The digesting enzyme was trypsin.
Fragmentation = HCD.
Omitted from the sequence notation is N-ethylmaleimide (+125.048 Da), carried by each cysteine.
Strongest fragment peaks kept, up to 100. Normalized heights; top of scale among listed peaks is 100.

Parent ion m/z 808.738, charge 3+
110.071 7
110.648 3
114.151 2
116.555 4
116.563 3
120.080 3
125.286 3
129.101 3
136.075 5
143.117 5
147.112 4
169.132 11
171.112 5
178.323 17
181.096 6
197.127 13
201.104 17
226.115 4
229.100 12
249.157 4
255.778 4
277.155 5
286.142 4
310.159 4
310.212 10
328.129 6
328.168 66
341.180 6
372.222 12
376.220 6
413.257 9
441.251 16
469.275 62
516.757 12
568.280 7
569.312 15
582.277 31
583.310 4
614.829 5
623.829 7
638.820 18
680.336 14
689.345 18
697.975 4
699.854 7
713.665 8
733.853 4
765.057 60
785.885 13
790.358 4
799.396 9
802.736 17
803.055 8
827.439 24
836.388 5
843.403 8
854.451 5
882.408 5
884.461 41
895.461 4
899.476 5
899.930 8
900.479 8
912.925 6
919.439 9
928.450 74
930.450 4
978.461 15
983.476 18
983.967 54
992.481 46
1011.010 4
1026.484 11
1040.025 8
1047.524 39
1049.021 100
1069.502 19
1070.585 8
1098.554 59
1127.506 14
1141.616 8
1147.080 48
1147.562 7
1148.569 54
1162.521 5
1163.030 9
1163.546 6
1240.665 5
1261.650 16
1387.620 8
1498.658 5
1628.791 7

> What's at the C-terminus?
Lysine (K)

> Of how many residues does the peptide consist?
Its length is 22 residues.

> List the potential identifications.
1. MPVIQGLDGDHLTYGPFNPPQK, probability 99%

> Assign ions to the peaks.
imm. H = 110.071; imm. F = 120.080; y1-H2O = 129.101; imm. Y = 136.075; internal-GL-CO = 143.117; y1 = 147.112; internal-PV-CO = 169.132; internal-GL = 171.112; internal-PV = 197.127; a2 = 201.104; internal-PQ = 226.115; b2 = 229.100; b3-H2O = 310.159; internal-PVI = 310.212; b3 = 328.168; y3 = 372.222; a4 = 413.257; b4 = 441.251; y4 = 469.275; b5 = 569.312; b11²⁺ = 582.277; b12²⁺ = 638.820; b13-H2O²⁺ = 680.336; b13²⁺ = 689.345; y12²⁺ = 699.854; y21³⁺ = 765.057; y14²⁺ = 785.885; precursor-H2O³⁺ = 802.736; precursor-NH3³⁺ = 803.055; y7 = 827.439; y15²⁺ = 843.403; b8 = 854.451; y8 = 884.461; y16²⁺ = 899.930; b17-NH3²⁺ = 912.925; y17-H2O²⁺ = 919.439; y17²⁺ = 928.450; b18²⁺ = 978.461; y18-H2O²⁺ = 983.476; y18-NH3²⁺ = 983.967; y18²⁺ = 992.481; b10 = 1026.484; y19-H2O²⁺ = 1040.025; y9 = 1047.524; y19²⁺ = 1049.021; y20²⁺ = 1098.554; y21²⁺ = 1147.080; y10 = 1148.569; b11 = 1163.546; y11 = 1261.650